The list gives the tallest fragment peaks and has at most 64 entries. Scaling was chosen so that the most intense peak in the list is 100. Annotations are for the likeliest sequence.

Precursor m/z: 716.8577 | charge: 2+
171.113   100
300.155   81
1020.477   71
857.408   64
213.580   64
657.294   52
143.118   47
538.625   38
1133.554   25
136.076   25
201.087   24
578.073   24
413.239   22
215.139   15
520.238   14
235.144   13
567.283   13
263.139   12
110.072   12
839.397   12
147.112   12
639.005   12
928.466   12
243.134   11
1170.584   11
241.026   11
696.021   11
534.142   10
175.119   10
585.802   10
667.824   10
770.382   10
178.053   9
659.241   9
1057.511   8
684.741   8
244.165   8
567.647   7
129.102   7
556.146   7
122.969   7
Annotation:
147.11 y1
520.24 y5
657.29 y6
770.38 y7
857.41 y8
1020.48 y9
1133.55 y10
567.28 y10++
171.11 b2
300.16 b3
413.24 b4
129.10 y1-H2O
839.40 y8-H2O
143.12 a2
201.09 AE internal
215.14 EL-CO internal
243.13 EL internal
110.07 imm(H)
136.08 imm(Y)
ID: VAELYSIHNSGDK
Confidence: 99%
Calculated monoisotopic mass: 1431.6994 Da; Explained intensity: 66%; Bonds covered: 8 of 12; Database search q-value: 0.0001; Protein match: Cytospin-A (Specc1l, Q2KN98); Protein positions: 591-603; Taxon: Mus musculus; Observed mass: 1431.701 Da

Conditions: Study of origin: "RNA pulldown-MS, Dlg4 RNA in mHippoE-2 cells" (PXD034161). Origin (species): Mus musculus. Sample conditions: strain: mHippoE-2; material: hippocampal cell line lysate; extract: RNA pulldown, streptavidin-agarose, biotin elution. The digest was prepared with trypsin. Instrument = Q Exactive HF.